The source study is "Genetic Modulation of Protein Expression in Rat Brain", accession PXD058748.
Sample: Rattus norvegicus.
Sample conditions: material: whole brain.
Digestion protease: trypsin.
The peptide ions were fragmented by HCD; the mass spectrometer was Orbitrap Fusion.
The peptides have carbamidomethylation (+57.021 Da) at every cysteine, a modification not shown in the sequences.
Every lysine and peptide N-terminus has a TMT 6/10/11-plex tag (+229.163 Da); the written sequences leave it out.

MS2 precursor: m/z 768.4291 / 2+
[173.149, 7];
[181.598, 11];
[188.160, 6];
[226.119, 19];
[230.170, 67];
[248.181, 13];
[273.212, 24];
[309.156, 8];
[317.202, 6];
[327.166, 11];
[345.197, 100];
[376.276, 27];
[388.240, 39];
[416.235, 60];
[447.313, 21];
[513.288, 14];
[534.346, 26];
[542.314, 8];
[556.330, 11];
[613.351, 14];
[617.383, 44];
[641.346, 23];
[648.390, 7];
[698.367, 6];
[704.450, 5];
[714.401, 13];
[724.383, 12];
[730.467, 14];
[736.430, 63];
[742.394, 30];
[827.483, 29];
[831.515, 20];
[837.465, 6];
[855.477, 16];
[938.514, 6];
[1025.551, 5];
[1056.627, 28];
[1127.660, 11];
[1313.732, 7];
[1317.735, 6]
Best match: DAPQTIM(+15.99)SAK
P(correct): 99%
PTMs: oxidation on M7; Calculated mass: 1534.8431 Da; Precursor mass error: +0.4 ppm; Share of listed intensity explained: 87%; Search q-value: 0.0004; Precursor neutral mass: 1534.844 Da
Assigned peaks:
- 376.276: y1
- 447.313: y2
- 534.346: y3
- 345.197: b1
- 416.235: b2
- 513.288: b3
- 641.346: b4
- 742.394: b5
- 855.477: b6
- 617.383: y4-CH4SO
- 730.467: y5-CH4SO
- 831.515: y6-CH4SO
- 1056.627: y8-CH4SO
- 1127.660: y9-CH4SO
- 724.383: b5-H2O
- 837.465: b6-H2O
- 938.514: b7-CH4SO
- 1025.551: b8-CH4SO
- 317.202: a1
- 388.240: a2
- 613.351: a4
- 714.401: a5
- 827.483: a6
- 736.430: p-CH4SO 2+
- 226.119: internal-PQ
- 309.156: internal-PQT-H2O
- 327.166: internal-PQT
- 230.170: tag ion